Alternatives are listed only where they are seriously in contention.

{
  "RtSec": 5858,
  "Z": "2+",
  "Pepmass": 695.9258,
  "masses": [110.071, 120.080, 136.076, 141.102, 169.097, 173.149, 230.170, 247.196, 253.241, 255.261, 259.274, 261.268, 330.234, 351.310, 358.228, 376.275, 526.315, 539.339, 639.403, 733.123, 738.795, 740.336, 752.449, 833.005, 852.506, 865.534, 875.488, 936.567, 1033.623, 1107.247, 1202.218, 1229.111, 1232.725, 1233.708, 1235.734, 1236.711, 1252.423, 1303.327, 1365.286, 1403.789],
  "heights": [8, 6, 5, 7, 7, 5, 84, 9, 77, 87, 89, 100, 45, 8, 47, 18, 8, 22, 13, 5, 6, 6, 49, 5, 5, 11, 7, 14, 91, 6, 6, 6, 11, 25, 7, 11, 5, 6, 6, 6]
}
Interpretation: [TMT6plex]-QPALGGVYK[TMT6plex], confident, 99%
Modified residues: a TMT 6/10/11-plex tag on the N-terminus and a TMT 6/10/11-plex tag on K9
Formula: C59[13C]8H109N13[15N]2O16
Mass error: -1.1 ppm
Bonds covered: 6 of 8
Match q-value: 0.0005
Protein match: Nicotinate phosphoribosyltransferase (MGAL_10B028760, A0A8B6D3L1)
Position in protein: 394-402
Measured neutral mass: 1389.837 Da
Residues whose order the peaks leave open: G5-V7
Peaks accounted for: 136.076 (imm. Y), 230.170 (intact tag), 330.234 (a_1), 358.228 (b_1), 376.275 (y_1), 526.315 (b_3), 539.339 (y_2), 639.403 (b_4), 752.449 (y_5), 852.506 (b_7), 865.534 (y_6), 936.567 (y_7), 1033.623 (y_8)

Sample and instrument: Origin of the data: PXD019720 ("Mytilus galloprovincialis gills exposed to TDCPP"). Sample: Mytilus galloprovincialis. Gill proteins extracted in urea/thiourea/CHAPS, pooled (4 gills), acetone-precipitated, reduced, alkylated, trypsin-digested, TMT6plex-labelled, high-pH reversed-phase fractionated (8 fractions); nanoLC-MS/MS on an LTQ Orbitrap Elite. The sample: run type: fraction series; material: gills; mixed conditions: control, solvent control (acetone) and TDCPP 10 µg/L at 7 and 28 days; extract: high pH reversed-phase peptide fraction; fraction: fraction 6. Proteins were subjected to digestion with trypsin. Acquisition instrument: LTQ Orbitrap Elite.